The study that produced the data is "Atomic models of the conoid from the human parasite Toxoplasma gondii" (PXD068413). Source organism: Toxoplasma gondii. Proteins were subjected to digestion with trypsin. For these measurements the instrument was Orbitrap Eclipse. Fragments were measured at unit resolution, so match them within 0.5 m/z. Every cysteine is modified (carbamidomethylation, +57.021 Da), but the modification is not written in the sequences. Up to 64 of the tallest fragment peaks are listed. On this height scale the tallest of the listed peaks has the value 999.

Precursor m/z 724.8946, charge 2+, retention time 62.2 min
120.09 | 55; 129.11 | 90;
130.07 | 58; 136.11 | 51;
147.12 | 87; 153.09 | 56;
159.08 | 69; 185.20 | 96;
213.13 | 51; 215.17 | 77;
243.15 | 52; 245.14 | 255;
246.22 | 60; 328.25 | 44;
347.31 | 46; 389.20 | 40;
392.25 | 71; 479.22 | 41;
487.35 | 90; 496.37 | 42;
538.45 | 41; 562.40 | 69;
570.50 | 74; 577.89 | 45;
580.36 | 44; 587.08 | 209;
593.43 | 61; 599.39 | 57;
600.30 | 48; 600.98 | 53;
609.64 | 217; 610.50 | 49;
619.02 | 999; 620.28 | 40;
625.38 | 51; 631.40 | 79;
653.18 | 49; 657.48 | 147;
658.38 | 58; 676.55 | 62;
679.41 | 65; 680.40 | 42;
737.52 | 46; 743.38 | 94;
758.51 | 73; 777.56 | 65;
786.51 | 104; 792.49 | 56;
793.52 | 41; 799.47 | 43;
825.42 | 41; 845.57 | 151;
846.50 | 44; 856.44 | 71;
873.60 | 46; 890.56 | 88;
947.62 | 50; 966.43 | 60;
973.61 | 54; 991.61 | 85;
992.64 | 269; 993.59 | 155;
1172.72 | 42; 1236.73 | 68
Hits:
1. IVPM[Oxidation]FSTPNVTVK [0.99]
Modifications: oxidation on M4
Calculated monoisotopic mass: 1447.7745 Da
Error: +0.1 ppm
Explained intensity: 45%
Bonds covered: 9 of 12
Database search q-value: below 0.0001
Order taken from the database: I1-V2, P8-V10
Fragment annotation:
120.09 | 55 F immonium; 129.11 | 90 y1-H2O;
130.07 | 58 none; 136.11 | 51 none;
147.12 | 87 y1; 153.09 | 56 none;
159.08 | 69 none; 185.20 | 96 a2;
213.13 | 51 b2; 215.17 | 77 none;
243.15 | 52 none; 245.14 | 255 none;
246.22 | 60 y2; 328.25 | 44 none;
347.31 | 46 y3; 389.20 | 40 none;
392.25 | 71 none; 479.22 | 41 none;
487.35 | 90 none; 496.37 | 42 none;
538.45 | 41 none; 562.40 | 69 none;
570.50 | 74 y10 2+; 577.89 | 45 none;
580.36 | 44 none; 587.08 | 209 none;
593.43 | 61 none; 599.39 | 57 none;
600.30 | 48 none; 600.98 | 53 none;
609.64 | 217 none; 610.50 | 49 none;
619.02 | 999 y11 2+; 620.28 | 40 none;
625.38 | 51 none; 631.40 | 79 none;
653.18 | 49 none; 657.48 | 147 y6;
658.38 | 58 y6 isotope; 676.55 | 62 none;
679.41 | 65 none; 680.40 | 42 none;
737.52 | 46 none; 743.38 | 94 none;
758.51 | 73 y7; 777.56 | 65 none;
786.51 | 104 none; 792.49 | 56 b7;
793.52 | 41 none; 799.47 | 43 none;
825.42 | 41 none; 845.57 | 151 y8;
846.50 | 44 y8 isotope; 856.44 | 71 none;
873.60 | 46 none; 890.56 | 88 none;
947.62 | 50 none; 966.43 | 60 none;
973.61 | 54 none; 991.61 | 85 none;
992.64 | 269 y9; 993.59 | 155 y9 isotope;
1172.72 | 42 none; 1236.73 | 68 y11